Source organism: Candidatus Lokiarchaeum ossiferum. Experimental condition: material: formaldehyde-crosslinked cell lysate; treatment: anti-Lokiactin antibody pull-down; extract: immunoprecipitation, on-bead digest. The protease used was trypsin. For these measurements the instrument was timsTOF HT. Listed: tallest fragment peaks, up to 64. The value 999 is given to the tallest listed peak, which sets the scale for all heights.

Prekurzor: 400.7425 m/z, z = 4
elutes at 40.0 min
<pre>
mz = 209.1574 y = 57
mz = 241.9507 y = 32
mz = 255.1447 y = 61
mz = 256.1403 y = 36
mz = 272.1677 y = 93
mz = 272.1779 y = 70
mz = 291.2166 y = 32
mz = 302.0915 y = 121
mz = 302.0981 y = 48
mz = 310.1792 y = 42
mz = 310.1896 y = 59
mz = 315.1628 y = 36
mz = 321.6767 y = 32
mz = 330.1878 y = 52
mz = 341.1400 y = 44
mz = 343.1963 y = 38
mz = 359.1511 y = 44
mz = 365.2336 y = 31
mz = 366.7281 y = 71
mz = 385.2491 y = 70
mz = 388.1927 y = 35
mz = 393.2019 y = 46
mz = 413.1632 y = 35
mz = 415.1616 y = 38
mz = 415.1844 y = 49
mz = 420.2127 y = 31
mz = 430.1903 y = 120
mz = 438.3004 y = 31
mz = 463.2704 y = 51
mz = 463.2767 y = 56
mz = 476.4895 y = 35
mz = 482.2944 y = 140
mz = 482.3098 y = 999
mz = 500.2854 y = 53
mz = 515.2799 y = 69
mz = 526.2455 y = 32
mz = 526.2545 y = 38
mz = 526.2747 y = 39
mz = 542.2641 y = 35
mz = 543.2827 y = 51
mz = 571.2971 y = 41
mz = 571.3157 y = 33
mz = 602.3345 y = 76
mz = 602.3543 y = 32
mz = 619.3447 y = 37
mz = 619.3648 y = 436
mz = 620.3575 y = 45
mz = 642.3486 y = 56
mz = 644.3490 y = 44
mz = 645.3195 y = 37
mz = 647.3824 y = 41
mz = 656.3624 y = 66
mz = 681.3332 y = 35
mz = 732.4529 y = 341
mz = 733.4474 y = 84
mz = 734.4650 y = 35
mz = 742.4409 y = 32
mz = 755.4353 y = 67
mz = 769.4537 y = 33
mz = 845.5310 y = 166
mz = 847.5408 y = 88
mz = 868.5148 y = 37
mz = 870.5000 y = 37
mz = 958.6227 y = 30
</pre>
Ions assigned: y2 at 272.1677; y3 at 385.2491; y4 at 482.3098; y5 at 619.3648; y5(2+) at 310.1896; y6 at 732.4529; y6(2+) at 366.7281; y7 at 845.5310; y8 at 958.6227; y12(3+) at 463.2704; b5 at 571.3157; b6 at 642.3486; b6(2+) at 321.6767; b7 at 755.4353; b8 at 868.5148; y2-NH3 at 255.1447; y5-NH3 at 602.3345; b9-H2O(2+) at 482.2944; internal DDA at 302.0981; internal VKD at 343.1963; internal DDAI at 415.1844; internal KDDA at 430.1903
Sequence: LVKDDAIILHPLPR
Confidence: very strong, 99%
Calculated mass: 1598.9508 Da
Cleavages seen: 9 of 13
Protein's organism: Candidatus Lokiarchaeum
Observed mass: 1598.941 Da